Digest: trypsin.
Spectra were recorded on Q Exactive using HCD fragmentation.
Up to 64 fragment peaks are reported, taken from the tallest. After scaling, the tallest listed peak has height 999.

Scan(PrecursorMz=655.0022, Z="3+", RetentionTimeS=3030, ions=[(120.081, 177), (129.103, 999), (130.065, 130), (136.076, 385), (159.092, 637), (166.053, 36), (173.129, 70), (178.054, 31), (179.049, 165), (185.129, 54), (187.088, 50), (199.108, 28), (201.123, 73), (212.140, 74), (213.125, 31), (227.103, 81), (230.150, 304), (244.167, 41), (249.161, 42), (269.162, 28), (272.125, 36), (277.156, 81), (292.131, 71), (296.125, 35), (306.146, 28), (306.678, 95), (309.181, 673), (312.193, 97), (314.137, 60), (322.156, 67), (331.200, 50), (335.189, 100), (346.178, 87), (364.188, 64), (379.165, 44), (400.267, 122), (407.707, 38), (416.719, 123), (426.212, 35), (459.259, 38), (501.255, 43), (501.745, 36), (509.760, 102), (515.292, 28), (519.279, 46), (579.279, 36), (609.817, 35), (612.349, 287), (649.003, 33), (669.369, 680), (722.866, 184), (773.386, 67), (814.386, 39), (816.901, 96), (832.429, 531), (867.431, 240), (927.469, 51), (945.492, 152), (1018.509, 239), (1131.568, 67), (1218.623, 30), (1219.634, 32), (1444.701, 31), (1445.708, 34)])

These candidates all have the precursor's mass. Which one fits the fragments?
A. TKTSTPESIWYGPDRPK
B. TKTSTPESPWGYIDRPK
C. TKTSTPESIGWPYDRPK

Answer: A

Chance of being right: 0.99
Labelled peaks: 244.167 is y2, 400.267 is y3, 515.292 is y4, 612.349 is y5, 306.678 is y5^2, 669.369 is y6, 335.189 is y6^2, 832.429 is y7, 416.719 is y7^2, 1018.509 is y8, 509.760 is y8^2, 1218.623 is y10, 609.817 is y10^2, 722.866 is y12^2, 773.386 is y13^2, 816.901 is y14^2, 867.431 is y15^2, 230.150 is b2, 331.200 is b3, 519.279 is b5, 945.492 is b9, 1131.568 is b10, 129.103 is y1-18, 212.140 is b2-18, 213.125 is b2-17, 364.188 is b7-18^2, 814.386 is b8-18, 407.707 is b8-18^2, 927.469 is b9-18, 649.003 is precursor-18^3, 173.129 is int. SI-28, 199.108 is int. TP, 201.123 is int. SI, 227.103 is int. PE, 296.125 is int. PES-18, 314.137 is int. PES, 426.212 is int. GPDR, 136.076 is imm(Y), 159.092 is imm(W), 1219.634 is y10 iso1